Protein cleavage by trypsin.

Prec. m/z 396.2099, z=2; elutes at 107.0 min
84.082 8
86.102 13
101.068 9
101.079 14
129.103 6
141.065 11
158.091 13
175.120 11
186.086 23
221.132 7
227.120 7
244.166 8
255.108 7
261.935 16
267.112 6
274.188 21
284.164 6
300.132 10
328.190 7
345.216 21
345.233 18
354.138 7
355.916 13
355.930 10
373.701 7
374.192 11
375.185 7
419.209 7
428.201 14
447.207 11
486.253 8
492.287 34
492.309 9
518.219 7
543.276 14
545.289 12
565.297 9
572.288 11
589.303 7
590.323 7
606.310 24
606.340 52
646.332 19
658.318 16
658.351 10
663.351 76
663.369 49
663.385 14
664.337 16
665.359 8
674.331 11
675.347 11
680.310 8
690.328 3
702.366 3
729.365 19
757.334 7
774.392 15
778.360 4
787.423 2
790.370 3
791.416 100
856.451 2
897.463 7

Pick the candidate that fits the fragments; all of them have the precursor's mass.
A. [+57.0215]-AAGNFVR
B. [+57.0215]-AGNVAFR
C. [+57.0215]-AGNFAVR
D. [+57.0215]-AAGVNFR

Answer: C

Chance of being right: 0.85
Assigned peaks:
m/z 158.091: a2
m/z 175.120: y1
m/z 186.086: b2
m/z 274.188: y2
m/z 300.132: b3
m/z 447.207: b4
m/z 492.287: y4
m/z 589.303: y5-NH3
m/z 606.340: y5
m/z 646.332: y6-NH3
m/z 663.351: y6
m/z 791.416: parent